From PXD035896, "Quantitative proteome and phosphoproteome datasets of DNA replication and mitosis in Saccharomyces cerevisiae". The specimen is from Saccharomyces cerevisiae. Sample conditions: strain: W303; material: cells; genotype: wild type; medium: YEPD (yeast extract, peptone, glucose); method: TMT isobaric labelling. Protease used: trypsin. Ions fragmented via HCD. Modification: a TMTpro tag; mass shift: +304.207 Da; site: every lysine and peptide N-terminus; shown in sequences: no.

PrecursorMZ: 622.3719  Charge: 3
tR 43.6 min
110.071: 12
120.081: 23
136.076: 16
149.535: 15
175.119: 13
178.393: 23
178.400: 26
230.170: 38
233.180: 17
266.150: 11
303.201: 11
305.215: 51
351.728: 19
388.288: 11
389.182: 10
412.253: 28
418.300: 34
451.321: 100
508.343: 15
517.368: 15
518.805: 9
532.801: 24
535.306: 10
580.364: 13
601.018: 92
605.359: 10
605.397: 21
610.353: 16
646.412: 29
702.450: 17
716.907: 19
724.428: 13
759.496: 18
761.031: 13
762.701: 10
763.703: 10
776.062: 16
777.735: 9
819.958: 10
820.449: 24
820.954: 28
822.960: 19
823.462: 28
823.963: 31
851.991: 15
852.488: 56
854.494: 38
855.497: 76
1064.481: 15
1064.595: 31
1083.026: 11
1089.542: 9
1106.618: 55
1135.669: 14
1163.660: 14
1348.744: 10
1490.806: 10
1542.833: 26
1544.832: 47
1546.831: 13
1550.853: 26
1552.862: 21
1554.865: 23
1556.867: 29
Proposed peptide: IVEIPGEVPPGK with a sodium ion in place of a proton (+21.982 Da); the site is not settled, 90%
Taxon: Saccharomyces cerevisiae | Measured neutral mass: 1864.094 Da
Interpreted peaks:
ion	m/z
y3^2	303.201
cleaved tag	305.215
y4^2	351.728
b1	418.300
y1	451.321
y2	508.343
b2	517.368
y3	605.397
y9^2	610.353
b3	646.412
y4	702.450
b4	759.496
b7	1064.595
y8	1106.618
a8	1135.669
b8	1163.660
y10	1348.744